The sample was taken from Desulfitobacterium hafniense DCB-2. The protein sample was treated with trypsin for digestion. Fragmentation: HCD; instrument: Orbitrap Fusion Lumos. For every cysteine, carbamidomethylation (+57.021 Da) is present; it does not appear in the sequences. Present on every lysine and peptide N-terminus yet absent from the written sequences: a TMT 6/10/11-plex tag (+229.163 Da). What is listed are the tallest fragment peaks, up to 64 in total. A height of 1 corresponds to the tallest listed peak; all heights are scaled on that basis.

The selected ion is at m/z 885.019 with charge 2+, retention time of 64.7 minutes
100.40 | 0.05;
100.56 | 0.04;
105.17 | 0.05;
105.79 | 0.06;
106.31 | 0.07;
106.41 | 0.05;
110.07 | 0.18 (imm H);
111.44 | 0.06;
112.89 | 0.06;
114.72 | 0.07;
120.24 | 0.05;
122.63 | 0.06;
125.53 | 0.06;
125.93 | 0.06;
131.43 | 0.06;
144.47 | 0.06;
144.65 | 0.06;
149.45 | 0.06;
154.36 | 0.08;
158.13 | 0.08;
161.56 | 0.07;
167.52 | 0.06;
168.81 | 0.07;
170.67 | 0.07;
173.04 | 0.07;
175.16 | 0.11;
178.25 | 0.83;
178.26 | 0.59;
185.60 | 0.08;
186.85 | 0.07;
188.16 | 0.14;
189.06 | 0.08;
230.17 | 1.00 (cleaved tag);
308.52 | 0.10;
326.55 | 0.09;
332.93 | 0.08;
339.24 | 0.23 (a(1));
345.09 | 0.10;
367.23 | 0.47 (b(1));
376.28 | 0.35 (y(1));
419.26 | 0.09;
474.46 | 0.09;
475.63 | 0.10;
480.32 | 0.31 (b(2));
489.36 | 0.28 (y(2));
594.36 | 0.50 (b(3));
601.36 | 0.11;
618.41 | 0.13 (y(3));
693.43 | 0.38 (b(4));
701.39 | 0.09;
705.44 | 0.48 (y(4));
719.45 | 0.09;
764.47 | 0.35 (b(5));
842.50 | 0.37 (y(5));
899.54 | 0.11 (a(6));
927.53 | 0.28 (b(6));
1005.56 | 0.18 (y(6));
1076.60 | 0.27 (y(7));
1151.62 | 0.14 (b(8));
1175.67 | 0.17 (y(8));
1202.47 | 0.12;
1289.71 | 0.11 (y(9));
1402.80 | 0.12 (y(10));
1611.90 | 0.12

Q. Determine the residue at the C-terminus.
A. It is lysine (K).

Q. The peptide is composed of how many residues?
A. Its length is 11 residues.

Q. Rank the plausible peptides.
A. HLNVAYHSEIK
P(correct): 0.99

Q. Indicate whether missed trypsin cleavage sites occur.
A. Zero.

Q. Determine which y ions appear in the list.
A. y1, y2, y3, y4, y5, y6, y7, y8, y9 and y10.